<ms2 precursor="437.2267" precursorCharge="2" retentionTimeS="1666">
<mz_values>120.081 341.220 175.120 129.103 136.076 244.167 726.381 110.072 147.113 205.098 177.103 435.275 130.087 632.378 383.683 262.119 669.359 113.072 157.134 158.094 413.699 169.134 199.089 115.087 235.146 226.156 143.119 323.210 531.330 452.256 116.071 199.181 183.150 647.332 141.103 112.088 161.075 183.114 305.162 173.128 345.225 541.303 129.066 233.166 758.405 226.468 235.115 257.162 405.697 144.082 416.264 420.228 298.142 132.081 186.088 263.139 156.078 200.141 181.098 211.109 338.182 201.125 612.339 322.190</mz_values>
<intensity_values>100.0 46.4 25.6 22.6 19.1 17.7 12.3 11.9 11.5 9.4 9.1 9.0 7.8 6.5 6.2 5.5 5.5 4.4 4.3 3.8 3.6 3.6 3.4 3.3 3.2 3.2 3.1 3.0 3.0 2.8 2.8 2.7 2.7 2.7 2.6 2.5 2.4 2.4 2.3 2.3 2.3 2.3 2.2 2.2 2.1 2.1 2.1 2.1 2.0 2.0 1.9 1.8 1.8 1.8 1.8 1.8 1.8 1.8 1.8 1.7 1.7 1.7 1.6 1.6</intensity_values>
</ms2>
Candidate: FGGAAEPPK, 0.99
Molecular formula: C40H60N10O12; Calculated mass: 872.4392 Da; Error: -0.4 ppm; Cleavages seen: 7 of 8; Peptide ends: one end was not made by the enzyme; Order not shown by the fragments: A5-E6
What each peak is: 120.081 -> immonium F; 129.066 -> int GA; 129.103 -> y1-H2O; 130.087 -> y1-NH3; 147.113 -> y1; 177.103 -> a2; 186.088 -> int GGA; 205.098 -> b2; 226.156 -> y2-H2O; 244.167 -> y2; 262.119 -> b3; 298.142 -> int AEP; 323.210 -> y3-H2O; 341.220 -> y3; 452.256 -> y4-H2O; 541.303 -> y5; 612.339 -> y6; 669.359 -> y7; 726.381 -> y8

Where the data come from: Digestion: trypsin. Fragmented using HCD.